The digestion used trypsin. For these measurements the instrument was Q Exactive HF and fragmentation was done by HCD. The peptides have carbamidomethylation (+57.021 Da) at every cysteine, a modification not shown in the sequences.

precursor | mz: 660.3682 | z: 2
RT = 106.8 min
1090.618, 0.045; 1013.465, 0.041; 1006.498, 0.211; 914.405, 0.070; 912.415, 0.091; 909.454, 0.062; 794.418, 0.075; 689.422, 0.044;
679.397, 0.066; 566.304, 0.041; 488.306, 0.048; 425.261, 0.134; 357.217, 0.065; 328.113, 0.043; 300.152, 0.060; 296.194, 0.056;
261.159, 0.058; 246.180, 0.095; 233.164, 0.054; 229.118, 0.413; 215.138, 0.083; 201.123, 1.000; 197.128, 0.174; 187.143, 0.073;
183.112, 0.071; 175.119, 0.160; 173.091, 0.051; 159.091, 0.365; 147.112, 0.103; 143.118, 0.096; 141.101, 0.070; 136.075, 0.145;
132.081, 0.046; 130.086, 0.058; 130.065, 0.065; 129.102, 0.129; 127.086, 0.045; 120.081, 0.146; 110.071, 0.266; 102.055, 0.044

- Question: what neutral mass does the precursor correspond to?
  The expression (m/z − 1.00728) × 2 evaluates to 1318.722 Da.

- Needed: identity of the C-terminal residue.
  Residue: arginine (R).

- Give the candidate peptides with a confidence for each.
  LTVPDDLLMFR
Probability: 90%

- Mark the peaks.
  1006.498 is y8, 197.128 is b2-H2O, 175.119 is y1, 120.081 is imm(F), 215.138 is b2, 794.418 is y6, 187.143 is a2, 679.397 is y5, 909.454 is y7, 296.194 is b3-H2O, 328.113 is int PDD, 566.304 is y4

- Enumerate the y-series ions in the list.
  y1, y4, y5, y6, y7 and y8.

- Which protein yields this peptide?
  Mannose-6-phosphate isomerase (MPI, A0ABI8A0S1), residues 406 to 416.

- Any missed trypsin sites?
  No missed cleavages.

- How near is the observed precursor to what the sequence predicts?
  The deviation from the calculated m/z of 660.3550 is +19.9 ppm.